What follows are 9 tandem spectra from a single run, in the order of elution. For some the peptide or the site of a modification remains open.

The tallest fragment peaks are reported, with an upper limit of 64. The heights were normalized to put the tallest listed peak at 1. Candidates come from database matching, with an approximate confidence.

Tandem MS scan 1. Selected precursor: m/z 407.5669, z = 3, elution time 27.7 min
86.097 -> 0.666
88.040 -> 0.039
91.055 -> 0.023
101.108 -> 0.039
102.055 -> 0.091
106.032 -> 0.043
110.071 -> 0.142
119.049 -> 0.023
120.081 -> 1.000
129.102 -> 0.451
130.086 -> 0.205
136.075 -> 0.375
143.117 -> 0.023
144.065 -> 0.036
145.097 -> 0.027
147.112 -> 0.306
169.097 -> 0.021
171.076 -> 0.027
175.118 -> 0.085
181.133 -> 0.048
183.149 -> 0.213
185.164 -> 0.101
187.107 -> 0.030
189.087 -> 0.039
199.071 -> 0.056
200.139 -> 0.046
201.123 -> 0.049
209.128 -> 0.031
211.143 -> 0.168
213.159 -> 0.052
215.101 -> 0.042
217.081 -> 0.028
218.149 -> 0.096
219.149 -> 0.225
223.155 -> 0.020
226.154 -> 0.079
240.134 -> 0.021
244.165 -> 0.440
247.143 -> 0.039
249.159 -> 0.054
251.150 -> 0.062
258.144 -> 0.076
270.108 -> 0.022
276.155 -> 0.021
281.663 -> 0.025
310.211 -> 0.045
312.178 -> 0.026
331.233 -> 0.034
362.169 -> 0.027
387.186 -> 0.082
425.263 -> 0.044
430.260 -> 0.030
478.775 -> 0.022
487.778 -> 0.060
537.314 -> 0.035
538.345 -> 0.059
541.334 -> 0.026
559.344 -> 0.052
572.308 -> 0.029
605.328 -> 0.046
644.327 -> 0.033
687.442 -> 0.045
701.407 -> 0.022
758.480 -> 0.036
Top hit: FVDTAKEVLAK
Certainty: 99%
Also possible: -
Cleavages seen: 9 of 10
Matched peaks: imm. L/I = 86.097; imm. D = 88.040; imm. K = 101.108; imm. E = 102.055; imm. F = 120.081; y1-H2O = 129.102; y1-NH3 = 130.086; y1 = 147.112; internal VL-CO = 185.164; internal VD-CO = 187.107; internal DT-CO = 189.087; internal DT-H2O = 199.071; y2-H2O = 200.139; y2-NH3 = 201.123; internal VL = 213.159; internal VD = 215.101; internal DT = 217.081; y2 = 218.149; a2 = 219.149; internal KE-H2O = 240.134; b2 = 247.143; internal KE = 258.144; y3 = 331.233; b3 = 362.169; internal VDTA = 387.186; y8(2+) = 430.260; y9-H2O(2+) = 478.775; y9(2+) = 487.778; y10(2+) = 537.314; y5-H2O = 541.334; y5 = 559.344; y6 = 687.442; y7 = 758.480

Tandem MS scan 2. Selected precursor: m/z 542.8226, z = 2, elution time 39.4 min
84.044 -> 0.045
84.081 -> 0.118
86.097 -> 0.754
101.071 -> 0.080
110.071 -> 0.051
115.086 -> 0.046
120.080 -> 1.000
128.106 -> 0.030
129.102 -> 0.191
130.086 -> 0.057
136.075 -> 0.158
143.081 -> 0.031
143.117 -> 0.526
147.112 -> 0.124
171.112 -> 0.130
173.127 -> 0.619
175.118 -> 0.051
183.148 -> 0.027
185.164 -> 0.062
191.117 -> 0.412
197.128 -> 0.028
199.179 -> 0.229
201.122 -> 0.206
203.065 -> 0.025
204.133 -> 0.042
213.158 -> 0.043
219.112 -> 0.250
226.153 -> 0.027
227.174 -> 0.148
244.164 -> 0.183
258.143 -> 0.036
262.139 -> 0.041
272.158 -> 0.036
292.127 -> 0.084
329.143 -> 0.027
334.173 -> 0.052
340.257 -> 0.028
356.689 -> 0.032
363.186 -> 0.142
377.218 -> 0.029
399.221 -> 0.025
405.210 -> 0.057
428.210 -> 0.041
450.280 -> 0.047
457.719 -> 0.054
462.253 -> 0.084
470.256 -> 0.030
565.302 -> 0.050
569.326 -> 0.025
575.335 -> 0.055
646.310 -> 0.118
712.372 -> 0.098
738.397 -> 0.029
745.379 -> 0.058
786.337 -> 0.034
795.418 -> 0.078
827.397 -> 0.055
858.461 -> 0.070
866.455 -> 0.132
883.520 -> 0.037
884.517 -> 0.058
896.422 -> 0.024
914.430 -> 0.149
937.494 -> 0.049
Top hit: LILVGD[Carbamidomethyl]GGVGK
Certainty: 65%
Also possible: -
Matched peaks: imm. K-NH3 = 84.081; imm. L/I = 86.097; y1-H2O = 129.102; y1-NH3 = 130.086; y1 = 147.112; a2 = 199.179; y2 = 204.133; b2 = 227.174; internal VGD[Carbamidomethyl] = 329.143; b3 = 340.257; y7 = 646.310; y8 = 745.379; y9 = 858.461

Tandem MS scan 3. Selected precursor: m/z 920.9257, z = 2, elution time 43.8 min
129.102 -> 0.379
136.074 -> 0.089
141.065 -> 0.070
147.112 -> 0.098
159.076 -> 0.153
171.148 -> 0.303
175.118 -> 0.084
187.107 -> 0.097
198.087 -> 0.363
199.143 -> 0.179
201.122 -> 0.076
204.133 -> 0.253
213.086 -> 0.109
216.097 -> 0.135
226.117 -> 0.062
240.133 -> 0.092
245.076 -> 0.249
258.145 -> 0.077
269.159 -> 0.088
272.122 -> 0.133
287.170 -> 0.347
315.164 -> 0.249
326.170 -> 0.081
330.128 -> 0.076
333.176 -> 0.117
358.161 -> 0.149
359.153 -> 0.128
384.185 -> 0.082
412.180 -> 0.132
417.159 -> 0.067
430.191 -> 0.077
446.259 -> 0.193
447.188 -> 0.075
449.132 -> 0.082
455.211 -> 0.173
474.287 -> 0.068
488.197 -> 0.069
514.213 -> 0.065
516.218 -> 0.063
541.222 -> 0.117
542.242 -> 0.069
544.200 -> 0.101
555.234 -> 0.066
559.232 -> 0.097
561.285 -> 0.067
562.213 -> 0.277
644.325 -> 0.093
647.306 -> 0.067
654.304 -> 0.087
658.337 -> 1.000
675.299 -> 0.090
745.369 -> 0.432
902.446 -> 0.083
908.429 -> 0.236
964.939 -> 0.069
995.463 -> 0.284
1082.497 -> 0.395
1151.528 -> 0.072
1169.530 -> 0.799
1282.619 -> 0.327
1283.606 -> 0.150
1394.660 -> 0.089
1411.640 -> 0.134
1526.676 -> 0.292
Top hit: ASGVDELSSSYSPDLE[Carbamidomethyl]K
Certainty: 65%
Also possible: ASGVDELSSSYSPDLEK[Carbamidomethyl], probability 5%
Positional isomers that this scan does not fully resolve.
Matched peaks, taking the likeliest candidate: y1-H2O = 129.102; imm. Y = 136.074; b2-H2O = 141.065; y1 = 147.112; b2 = 159.076; b3-H2O = 198.087; internal LS = 201.122; internal PD = 213.086; b3 = 216.097; internal DE = 245.076; internal GVD = 272.122; a4 = 287.170; b4 = 315.164; internal PDL = 326.170; y2 = 333.176; internal DEL = 358.161; internal SGVD = 359.153; b5-H2O = 412.180; b5 = 430.191; y3 = 446.259; b6-H2O = 541.222; b6 = 559.232; y4 = 561.285; b7-H2O = 654.304; y5 = 658.337; y6 = 745.369; y7 = 908.429; y8 = 995.463; y9 = 1082.497; y10-H2O = 1151.528; y10 = 1169.530; y11 = 1282.619; y12 = 1411.640; y13 = 1526.676

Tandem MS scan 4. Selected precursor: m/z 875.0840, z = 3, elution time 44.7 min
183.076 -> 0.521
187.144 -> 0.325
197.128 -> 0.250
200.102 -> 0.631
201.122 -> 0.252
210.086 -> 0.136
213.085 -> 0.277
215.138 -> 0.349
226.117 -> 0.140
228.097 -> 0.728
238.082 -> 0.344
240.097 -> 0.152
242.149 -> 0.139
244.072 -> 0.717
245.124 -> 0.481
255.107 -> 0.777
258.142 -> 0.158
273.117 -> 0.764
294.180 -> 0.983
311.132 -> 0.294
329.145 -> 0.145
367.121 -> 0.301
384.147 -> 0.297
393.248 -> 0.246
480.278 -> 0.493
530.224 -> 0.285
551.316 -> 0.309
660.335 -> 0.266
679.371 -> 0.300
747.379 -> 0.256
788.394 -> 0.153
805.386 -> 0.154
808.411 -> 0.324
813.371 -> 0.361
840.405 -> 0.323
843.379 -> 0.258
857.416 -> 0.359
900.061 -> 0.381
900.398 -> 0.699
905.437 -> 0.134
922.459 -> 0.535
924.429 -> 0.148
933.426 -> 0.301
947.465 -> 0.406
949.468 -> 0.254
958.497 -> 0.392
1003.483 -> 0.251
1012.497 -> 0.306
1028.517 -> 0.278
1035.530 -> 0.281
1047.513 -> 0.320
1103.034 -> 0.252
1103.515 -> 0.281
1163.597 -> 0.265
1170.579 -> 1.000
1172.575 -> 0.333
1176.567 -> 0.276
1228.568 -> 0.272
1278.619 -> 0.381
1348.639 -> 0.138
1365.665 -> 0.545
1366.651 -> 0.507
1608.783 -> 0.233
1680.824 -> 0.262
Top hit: [Carbamidomethyl]-NTEQAETLADKSDQLNEQASVFK
Certainty: 70%
Also possible: -
Matched peaks: internal TL-CO = 187.144; y3(2+) = 197.128; internal QA = 200.102; internal TL = 215.138; internal QL = 242.149; a2 = 245.124; b2-H2O = 255.107; internal ASV = 258.142; b2 = 273.117; y2 = 294.180; internal EQA-H2O = 311.132; internal EQA = 329.145; b3-H2O = 384.147; y3 = 393.248; y4 = 480.278; b4 = 530.224; y5 = 551.316; y6 = 679.371; y13(2+) = 747.379; y7 = 808.411; y15(2+) = 840.405; y8-NH3 = 905.437; y8 = 922.459; y17(2+) = 947.465; y18-NH3(2+) = 1003.483; y9 = 1035.530; y19(2+) = 1047.513; y20-NH3(2+) = 1103.034; y10 = 1163.597; y11 = 1278.619; y12-NH3 = 1348.639; y12 = 1365.665; y14 = 1608.783

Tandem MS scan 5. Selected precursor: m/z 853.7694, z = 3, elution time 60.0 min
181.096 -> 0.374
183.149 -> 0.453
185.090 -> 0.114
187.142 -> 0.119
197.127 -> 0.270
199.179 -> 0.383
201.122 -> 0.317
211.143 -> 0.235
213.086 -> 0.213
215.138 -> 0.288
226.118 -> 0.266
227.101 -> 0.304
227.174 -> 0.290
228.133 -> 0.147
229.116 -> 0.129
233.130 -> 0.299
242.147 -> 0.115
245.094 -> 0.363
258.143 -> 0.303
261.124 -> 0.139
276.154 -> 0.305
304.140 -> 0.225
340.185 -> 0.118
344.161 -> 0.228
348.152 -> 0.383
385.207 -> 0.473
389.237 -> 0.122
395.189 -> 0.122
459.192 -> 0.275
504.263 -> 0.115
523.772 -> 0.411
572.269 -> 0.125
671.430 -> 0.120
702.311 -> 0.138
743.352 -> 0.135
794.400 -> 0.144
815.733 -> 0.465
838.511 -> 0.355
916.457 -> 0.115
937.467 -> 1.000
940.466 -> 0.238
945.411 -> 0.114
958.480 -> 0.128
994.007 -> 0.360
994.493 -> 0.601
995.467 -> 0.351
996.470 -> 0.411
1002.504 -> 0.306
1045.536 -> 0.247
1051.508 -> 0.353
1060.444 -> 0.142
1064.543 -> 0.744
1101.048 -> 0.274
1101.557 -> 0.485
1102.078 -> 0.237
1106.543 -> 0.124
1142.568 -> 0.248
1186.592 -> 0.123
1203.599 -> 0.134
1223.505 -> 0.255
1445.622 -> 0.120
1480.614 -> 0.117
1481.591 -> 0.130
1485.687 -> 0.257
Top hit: IPM[Oxidation]VDLPLGATEDRVC[Carbamidomethyl]GTIDIEK picked at isotope +1
Certainty: 90%
Also possible: -
Cleavages seen: 8 of 22
Matched peaks: a2 = 183.149; b2 = 211.143; internal LGA = 242.147; y2-H2O = 258.143; y2 = 276.154; internal PM[Oxidation]V = 344.161; y3 = 389.237; internal PM[Oxidation]VD = 459.192; y4 = 504.263; b5 = 572.269; y22(3+) = 815.733; y17(2+) = 937.467; y18(2+) = 994.007; y20(2+) = 1101.048; y20(2+) 13C = 1101.557

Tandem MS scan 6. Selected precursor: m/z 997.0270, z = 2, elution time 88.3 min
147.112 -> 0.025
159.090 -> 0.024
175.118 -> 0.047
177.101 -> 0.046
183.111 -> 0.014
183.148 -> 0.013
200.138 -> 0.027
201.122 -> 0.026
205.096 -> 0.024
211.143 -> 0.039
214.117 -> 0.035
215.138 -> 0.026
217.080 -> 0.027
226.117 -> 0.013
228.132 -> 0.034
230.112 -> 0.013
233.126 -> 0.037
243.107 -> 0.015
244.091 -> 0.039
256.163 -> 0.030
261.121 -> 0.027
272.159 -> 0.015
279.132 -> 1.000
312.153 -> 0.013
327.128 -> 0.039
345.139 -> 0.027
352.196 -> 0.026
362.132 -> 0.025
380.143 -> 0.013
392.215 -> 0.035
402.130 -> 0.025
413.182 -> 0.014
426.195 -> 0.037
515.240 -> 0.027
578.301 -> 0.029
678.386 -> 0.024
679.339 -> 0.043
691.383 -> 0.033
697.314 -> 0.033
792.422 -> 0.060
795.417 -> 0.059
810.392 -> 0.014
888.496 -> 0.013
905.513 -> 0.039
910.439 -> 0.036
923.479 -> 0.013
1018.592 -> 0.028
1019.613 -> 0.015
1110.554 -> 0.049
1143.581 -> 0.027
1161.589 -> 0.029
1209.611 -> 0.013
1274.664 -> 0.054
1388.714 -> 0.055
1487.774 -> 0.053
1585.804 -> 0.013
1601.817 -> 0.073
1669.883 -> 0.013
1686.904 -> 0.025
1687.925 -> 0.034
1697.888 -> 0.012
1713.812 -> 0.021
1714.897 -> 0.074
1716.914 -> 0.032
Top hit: GFYDTLLLTHLNVNLPY
Certainty: 99%
Also possible: -
Cleavages seen: 10 of 16
Matched peaks: a2 = 177.101; internal LP-CO = 183.148; internal LN-CO = 200.138; b2 = 205.096; internal LP = 211.143; internal NV = 214.117; internal TL = 215.138; internal DT = 217.080; internal LN = 228.132; y2-H2O = 261.121; y2 = 279.132; internal LTH = 352.196; internal YDT-H2O = 362.132; internal YDT = 380.143; y3 = 392.215; b6 = 697.314; b7 = 810.392; b8 = 923.479; b10-H2O = 1143.581; b10 = 1161.589; b11 = 1274.664; b12 = 1388.714; b13 = 1487.774; b14 = 1601.817; a15 = 1686.904; b15-NH3 = 1697.888; b15 = 1714.897

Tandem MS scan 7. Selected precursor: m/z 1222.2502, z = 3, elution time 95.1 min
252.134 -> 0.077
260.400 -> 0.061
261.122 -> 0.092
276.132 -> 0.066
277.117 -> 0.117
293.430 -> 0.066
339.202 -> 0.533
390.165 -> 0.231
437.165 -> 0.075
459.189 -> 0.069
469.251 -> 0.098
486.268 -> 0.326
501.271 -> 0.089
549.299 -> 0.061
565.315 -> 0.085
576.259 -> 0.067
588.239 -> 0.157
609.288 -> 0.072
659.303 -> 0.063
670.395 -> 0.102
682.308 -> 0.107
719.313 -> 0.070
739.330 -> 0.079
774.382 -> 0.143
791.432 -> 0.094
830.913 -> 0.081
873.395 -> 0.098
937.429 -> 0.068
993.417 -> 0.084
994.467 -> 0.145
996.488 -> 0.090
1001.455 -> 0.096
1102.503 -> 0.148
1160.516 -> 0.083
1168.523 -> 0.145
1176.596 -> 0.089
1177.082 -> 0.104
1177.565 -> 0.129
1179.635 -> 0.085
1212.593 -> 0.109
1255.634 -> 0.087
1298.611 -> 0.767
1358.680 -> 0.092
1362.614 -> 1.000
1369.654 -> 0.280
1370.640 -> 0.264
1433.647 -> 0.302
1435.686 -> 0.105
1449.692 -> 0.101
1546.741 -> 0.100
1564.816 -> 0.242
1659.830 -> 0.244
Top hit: GAMDNC[Carbamidomethyl]IIVAATASDAAPLQFLAPYTGAAM[Oxidation]GEFFR picked at isotope +1
Certainty: 60%
Also possible: -
Matched peaks: internal PLQ = 339.202; internal PLQFLA = 670.395; y7 = 873.395; y9 = 1001.455; y10 = 1102.503; y12 = 1362.614; y13-CH4SO = 1369.654; y13 = 1433.647; y14 = 1546.741

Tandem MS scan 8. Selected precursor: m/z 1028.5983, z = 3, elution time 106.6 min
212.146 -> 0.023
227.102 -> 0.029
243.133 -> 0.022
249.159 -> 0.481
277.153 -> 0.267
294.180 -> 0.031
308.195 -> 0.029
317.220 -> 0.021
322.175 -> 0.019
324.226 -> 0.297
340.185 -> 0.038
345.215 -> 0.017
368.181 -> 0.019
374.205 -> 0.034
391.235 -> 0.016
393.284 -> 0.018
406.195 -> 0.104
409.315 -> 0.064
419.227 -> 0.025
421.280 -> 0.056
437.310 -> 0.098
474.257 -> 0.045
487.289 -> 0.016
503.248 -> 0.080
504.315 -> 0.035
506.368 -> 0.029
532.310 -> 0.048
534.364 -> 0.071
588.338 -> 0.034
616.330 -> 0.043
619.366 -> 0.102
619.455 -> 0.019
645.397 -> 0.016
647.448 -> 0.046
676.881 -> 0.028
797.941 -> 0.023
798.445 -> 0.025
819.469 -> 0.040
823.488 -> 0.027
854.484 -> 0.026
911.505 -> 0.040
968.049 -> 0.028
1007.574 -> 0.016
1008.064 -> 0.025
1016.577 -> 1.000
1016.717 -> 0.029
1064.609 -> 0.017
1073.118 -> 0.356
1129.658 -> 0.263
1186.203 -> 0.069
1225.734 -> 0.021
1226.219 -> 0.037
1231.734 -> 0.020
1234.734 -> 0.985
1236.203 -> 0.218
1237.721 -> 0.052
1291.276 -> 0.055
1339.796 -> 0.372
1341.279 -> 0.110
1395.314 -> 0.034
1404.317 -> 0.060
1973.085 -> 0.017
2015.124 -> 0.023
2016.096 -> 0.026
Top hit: YIEPLPLLLPINILEDFTK[Trimethyl]PLSLSFR
Certainty: 85%
Also possible: -
Cleavages seen: 15 of 25
Matched peaks: internal EP = 227.102; internal IE = 243.133; a2 = 249.159; b2 = 277.153; internal PLP = 308.195; internal IEP-H2O = 322.175; internal LPL = 324.226; internal IEP = 340.185; b3 = 406.195; internal PLPL = 421.280; internal LPLL = 437.310; b4 = 503.248; internal PLPLL = 534.364; a5 = 588.338; b5 = 616.330; y10(2+) = 619.366; internal PLPLLL = 647.448; y11(2+) = 676.881; y13(2+) = 797.941; y13(2+) 13C = 798.445; y7 = 819.469; y14(2+) = 854.484; y15(2+) = 911.505; y16(2+) = 968.049; y17-H2O(2+) = 1007.574; y17-NH3(2+) = 1008.064; y17(2+) = 1016.577; y18-NH3(2+) = 1064.609; y18(2+) = 1073.118; y19(2+) = 1129.658; y20(2+) = 1186.203; y21-NH3(2+) = 1226.219; y21(2+) = 1234.734; y10 = 1237.721; y22(2+) = 1291.276; y23(2+) = 1339.796; y24-H2O(2+) = 1395.314; y24(2+) = 1404.317; y17-NH3 = 2015.124

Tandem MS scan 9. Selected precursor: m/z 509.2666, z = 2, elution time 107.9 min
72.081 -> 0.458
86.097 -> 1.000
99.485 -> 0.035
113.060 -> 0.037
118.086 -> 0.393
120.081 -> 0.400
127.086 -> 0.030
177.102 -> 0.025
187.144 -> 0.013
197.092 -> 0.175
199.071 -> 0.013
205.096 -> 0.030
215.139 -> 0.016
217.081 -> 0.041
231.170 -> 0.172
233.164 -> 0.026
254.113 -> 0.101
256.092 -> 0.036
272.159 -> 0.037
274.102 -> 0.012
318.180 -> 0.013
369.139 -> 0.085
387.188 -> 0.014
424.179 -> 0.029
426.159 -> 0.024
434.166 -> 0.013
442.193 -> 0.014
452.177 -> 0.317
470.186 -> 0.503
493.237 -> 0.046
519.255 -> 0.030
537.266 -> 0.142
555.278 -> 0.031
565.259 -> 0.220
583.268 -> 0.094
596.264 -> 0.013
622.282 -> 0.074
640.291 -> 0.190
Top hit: VN[Ammonia-loss]GDTLGFLV
Certainty: 75%
Also possible: -
Matched peaks: imm. V = 72.081; imm. L/I = 86.097; y1 = 118.086; imm. F = 120.081; internal GF-CO = 177.102; internal TL-CO = 187.144; b2 = 197.092; internal DT-H2O = 199.071; internal GF = 205.096; internal TL = 215.139; internal DT = 217.081; y2 = 231.170; b3 = 254.113; internal GDT-H2O = 256.092; internal TLG = 272.159; internal GDT = 274.102; internal LGF = 318.180; b4 = 369.139; internal GDTL = 387.188; a5 = 442.193; b5-H2O = 452.177; b5 = 470.186; a6 = 555.278; b6-H2O = 565.259; b6 = 583.268; b7-H2O = 622.282; b7 = 640.291

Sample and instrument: Taxonomy: Phaeodactylum tricornutum. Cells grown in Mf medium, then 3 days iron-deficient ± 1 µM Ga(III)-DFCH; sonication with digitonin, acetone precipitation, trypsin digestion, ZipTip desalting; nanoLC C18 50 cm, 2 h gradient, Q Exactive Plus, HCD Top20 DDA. Experimental condition: material: cells. Enzymatic digestion was performed using trypsin. Acquisition instrument: Q Exactive Plus.